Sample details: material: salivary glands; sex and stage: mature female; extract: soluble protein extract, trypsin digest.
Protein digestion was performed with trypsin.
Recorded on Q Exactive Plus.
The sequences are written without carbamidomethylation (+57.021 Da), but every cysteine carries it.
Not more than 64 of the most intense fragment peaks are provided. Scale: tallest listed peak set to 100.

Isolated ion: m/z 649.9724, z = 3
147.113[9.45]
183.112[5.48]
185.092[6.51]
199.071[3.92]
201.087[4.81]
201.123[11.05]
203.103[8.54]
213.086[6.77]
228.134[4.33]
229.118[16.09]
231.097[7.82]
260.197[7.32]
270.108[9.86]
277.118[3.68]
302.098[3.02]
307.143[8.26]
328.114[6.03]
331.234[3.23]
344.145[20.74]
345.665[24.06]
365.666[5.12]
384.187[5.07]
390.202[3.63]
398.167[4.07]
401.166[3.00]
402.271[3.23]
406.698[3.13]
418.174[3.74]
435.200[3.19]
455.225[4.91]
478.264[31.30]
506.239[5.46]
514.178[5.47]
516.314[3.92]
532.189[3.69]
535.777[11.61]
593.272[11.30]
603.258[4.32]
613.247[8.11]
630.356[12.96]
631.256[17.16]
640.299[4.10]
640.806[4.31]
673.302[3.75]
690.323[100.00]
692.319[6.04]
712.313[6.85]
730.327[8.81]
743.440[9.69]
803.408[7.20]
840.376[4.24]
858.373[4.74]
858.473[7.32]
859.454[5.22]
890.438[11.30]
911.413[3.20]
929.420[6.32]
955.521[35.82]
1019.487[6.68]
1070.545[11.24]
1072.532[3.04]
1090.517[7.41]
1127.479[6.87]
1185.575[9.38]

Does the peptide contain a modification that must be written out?
No, none to report.

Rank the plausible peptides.
  TEGEDVVQAESLPSAQCK, probability 0.99

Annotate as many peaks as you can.
147.11 [y1], 307.14 [y2], 435.20 [y3], 506.24 [y4], 593.27 [y5], 690.32 [y6], 345.67 [y6++], 803.41 [y7], 890.44 [y8], 1019.49 [y9], 1090.52 [y10], 231.10 [b2], 532.19 [b5], 631.26 [b6], 730.33 [b7], 929.42 [b9], 418.17 [y3-NH3], 673.30 [y6-NH3], 213.09 [b2-H2O], 270.11 [b3-H2O], 514.18 [b5-H2O], 613.25 [b6-H2O], 712.31 [b7-H2O], 840.38 [b8-H2O], 911.41 [b9-H2O], 1127.48 [b11-H2O], 203.10 [a2], 603.26 [a6], 183.11 [internal SL-H2O], 185.09 [internal PS], 201.09 [internal AE], 201.12 [internal SL], 228.13 [internal VQ], 302.10 [internal GED], 384.19 [internal PSAQ], 401.17 [internal GEDV]
Looks chimeric with: LDDPDLNNAALK/2 at m/z 649.83, with 229.12 [b2], 260.20 [y2], 331.23 [y3], 344.15 [b3], 402.27 [y4], 516.31 [y5], 630.36 [y6], 743.44 [y7], 858.47 [y8], 955.52 [y9], 1070.55 [y10], 1185.58 [y11]